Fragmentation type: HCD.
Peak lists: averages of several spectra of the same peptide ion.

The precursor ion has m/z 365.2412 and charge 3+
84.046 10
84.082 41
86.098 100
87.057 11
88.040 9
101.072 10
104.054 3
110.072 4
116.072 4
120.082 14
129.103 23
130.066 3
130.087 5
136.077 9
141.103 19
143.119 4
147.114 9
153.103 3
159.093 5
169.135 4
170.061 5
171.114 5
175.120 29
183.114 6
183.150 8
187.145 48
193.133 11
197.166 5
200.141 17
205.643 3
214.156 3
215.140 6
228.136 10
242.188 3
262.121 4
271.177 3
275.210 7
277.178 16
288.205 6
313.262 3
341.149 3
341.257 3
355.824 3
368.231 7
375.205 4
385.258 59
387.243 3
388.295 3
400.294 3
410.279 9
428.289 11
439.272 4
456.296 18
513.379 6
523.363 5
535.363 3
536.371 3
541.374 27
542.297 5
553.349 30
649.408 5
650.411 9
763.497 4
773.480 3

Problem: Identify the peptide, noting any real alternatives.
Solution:
* KVISLPAPLR	99%

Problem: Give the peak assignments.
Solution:
- 84.082: Imm-K-NH3
- 86.098: Imm-L/I
- 175.120: y1
- 193.133: y3^2+
- 205.643: b4-H2O^2+
- 271.177: y2-NH3
- 277.178: y5^2+
- 288.205: y2
- 313.262: a3
- 341.257: b3
- 368.231: y3-NH3
- 385.258: y3
- 400.294: a4
- 410.279: b4-H2O
- 428.289: b4
- 439.272: y4-NH3
- 456.296: y4
- 513.379: a5
- 523.363: b5-H2O
- 541.374: b5
- 553.349: y5
- 649.408: y6-NH3

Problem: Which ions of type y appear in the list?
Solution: y1, y2, y3, y4 and y5.

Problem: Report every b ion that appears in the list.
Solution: b3, b4 and b5.

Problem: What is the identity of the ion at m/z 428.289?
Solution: m/z 428.289 represents b4, namely the first 4 residues (KVIS), charge 1+.